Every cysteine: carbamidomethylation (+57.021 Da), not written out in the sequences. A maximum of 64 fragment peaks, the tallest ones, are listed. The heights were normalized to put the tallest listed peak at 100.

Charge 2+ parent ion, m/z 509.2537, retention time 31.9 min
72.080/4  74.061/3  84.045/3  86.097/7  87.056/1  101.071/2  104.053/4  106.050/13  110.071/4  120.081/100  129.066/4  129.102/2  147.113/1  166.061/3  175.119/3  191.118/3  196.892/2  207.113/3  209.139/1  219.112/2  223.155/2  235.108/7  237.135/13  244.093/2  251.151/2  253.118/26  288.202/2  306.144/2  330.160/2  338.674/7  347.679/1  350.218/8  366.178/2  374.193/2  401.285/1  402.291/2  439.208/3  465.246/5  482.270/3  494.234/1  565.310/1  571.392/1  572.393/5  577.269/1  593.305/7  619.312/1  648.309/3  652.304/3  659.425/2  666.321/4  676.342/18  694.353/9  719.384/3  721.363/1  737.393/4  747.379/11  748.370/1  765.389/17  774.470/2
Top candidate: VHIDQTAFS (0.99)
PTMs: none
Elemental formula: C45H68N12O15
Precursor error: +0.1 ppm
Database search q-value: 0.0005
From protein: 7alpha-cephem-methoxylase P8 chain (SMACR_02342, A0A8S8ZXA4)
Order not shown by the fragments: V1-H2
Annotated peaks: y1 +S at 106.05; y2 +F at 253.12; b2 +VH at 237.14; b3 +I at 350.22; b4 +D at 465.25; b5 +Q at 593.31; b6 +T at 694.35; b6 2+ at 347.68; b7 +A at 765.39; y2-H2O at 235.11; y3-H2O at 306.14; b6-H2O at 676.34; b6-H2O 2+ at 338.67; b7-H2O at 747.38; b7-NH3 at 748.37; b7-H2O 2+ at 374.19; a2 at 209.14; a5 at 565.31; a7 at 737.39; internal AF-CO at 191.12; internal AF at 219.11; internal HI-CO at 223.16; internal DQ at 244.09; internal HI at 251.15; internal HID at 366.18; internal HIDQ at 494.23; imm. V at 72.08; imm. T at 74.06; imm. Q-NH3 at 84.05; imm. L/I at 86.10; imm. Q at 101.07; imm. H at 110.07; imm. F at 120.08

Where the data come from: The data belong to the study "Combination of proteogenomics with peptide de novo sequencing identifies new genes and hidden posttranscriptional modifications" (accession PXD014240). This one is from Sordaria macrospora. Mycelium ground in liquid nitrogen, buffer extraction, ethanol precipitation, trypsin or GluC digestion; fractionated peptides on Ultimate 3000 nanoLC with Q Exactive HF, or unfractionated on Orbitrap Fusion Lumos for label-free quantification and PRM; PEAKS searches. Conditions of this sample: strain: R19027 (wild type); genotype: wild type; genome: PRJNA391581; material: mycelium; time: 7 days; medium: BMM liquid medium; method: trypsin digestion, pH 8. Proteolytic enzyme: trypsin.